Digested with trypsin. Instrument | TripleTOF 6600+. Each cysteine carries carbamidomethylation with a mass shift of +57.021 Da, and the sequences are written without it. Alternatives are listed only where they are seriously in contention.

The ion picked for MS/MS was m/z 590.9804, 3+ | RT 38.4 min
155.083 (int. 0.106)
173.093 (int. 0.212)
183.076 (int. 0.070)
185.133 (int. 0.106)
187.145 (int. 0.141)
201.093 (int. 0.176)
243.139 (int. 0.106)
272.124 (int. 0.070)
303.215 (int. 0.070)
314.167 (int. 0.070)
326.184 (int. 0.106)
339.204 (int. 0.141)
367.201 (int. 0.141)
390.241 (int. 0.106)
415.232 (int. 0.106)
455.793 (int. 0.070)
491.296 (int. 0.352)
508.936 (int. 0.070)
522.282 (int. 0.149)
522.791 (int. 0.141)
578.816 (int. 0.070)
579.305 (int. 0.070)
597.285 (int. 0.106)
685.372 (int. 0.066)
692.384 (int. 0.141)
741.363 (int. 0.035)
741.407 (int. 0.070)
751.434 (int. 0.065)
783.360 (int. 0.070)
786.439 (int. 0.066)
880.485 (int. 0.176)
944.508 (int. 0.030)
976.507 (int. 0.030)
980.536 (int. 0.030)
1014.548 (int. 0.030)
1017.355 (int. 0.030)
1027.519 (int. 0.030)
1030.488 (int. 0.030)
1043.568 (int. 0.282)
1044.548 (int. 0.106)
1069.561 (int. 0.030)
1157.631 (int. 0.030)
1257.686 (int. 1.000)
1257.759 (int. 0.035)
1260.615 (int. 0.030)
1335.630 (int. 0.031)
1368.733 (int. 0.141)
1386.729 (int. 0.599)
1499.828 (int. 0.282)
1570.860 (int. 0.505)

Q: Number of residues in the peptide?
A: Its length is 15 residues.

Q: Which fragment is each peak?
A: 1257.686 [y10], 1386.729 [y11], 1570.860 [y13], 491.296 [y4], 1499.828 [y12], 1043.568 [y8], 173.093 [a2], 880.485 [y7], 522.282 [y8^2], 367.201 [b4-H2O], 1368.733 [y11-H2O], 390.241 [y3], 597.285 [b6-H2O], 183.076 [b2-H2O], 272.124 [b3], 303.215 [y2], 578.816 [y9^2], 741.407 [y12-H2O^2], 751.434 [y6]

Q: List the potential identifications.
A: EAALETLYEFITSKR (confidence 0.99)

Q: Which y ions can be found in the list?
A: y2, y3, y4, y6, y7, y8, y9, y10, y11, y12 and y13.